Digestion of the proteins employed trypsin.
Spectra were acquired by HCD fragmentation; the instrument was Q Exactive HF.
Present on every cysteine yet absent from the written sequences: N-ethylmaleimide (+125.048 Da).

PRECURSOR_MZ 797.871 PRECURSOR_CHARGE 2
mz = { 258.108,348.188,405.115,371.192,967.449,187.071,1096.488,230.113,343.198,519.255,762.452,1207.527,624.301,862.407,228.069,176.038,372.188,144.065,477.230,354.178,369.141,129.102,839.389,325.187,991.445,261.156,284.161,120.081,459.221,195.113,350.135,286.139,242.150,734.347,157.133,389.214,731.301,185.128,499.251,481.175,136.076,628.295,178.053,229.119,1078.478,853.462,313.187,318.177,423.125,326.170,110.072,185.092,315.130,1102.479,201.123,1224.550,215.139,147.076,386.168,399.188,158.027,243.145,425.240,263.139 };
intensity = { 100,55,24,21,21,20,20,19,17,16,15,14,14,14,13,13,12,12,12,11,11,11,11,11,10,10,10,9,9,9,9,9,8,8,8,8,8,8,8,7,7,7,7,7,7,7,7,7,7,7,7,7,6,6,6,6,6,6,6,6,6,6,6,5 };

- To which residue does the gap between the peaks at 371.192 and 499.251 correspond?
  The gap amounts to 128.059; the matching residue is glutamine (Q) at residue mass 128.059.

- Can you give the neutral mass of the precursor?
  1593.727 Da, found by subtracting 1.00728 from the m/z and multiplying the difference by 2.

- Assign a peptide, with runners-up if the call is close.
  ADALQEGASQFEK(+114.04)S, 99%

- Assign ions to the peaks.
  120.081 = imm(F) | 157.133 = int AL-CO | 185.128 = int AL | 187.071 = b2 | 230.113 = a3 | 242.150 = int LQ | 258.108 = b3 | 313.187 = int ALQ | 315.130 = int QEG | 343.198 = a4 | 348.188 = y2 | 354.178 = int EK(+114.04)-H2O | 371.192 = b4 | 372.188 = int EK(+114.04) | 386.168 = int QEGA | 459.221 = y3-H2O | 477.230 = y3 | 499.251 = b5 | 519.255 = int FEK(+114.04) | 624.301 = y4 | 628.295 = b6 | 734.347 = y5-H2O | 839.389 = y6 | 967.449 = y8 | 1078.478 = y9-H2O | 1096.488 = y9 | 1207.527 = y10-NH3 | 1224.550 = y10

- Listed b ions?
  b2, b3, b4, b5 and b6.